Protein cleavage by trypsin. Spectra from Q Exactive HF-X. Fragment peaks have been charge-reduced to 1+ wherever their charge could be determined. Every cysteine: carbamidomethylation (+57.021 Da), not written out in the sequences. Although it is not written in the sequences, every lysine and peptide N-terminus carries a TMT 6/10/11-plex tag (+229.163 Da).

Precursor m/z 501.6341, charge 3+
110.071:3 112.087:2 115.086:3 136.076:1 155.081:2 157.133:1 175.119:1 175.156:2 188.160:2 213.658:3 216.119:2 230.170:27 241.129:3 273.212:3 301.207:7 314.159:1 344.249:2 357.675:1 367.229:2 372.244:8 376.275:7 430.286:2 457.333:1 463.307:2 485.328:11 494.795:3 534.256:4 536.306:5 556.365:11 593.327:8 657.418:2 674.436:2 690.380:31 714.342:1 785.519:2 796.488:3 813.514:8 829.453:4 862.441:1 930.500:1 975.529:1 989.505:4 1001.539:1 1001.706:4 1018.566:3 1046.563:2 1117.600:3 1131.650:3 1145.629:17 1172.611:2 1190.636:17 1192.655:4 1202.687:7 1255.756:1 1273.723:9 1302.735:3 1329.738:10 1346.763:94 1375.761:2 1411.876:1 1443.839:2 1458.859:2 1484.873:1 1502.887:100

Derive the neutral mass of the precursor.
In daltons, 1501.880, from (m/z − 1.00728) × 3.

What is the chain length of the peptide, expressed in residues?
Its length is 10 residues.

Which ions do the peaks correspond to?
376.275 → y1 +K
536.306 → y2 +C
593.327 → y3 +G
690.380 → y4 +P
1018.566 → y7 +ATR
1131.650 → y8 +L
1202.687 → y9 +A
301.207 → b1 +A
372.244 → b2 +A
485.328 → b3 +L
556.365 → b4 +A
657.418 → b5 +T
813.514 → b6 +R
829.453 → y5-NH3
930.500 → y6-NH3
1001.539 → y7-NH3
796.488 → b6-NH3
273.212 → a1
344.249 → a2
457.333 → a3
785.519 → a6
1502.887 → precursor
112.087 → imm(R-NH3)
230.170 → tag ion

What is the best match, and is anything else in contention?
1. AALATRPGCK: 99%

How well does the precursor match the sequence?
Theoretical m/z = 501.6341, thus error = 0.0 ppm.

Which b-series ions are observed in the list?
b1, b2, b3, b4, b5 and b6.

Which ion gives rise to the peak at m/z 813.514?
Ion b6 is the peak at m/z 813.514: the first 6 residues (AALATR), charge 1+.

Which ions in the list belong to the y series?
y1, y2, y3, y4, y7, y8 and y9.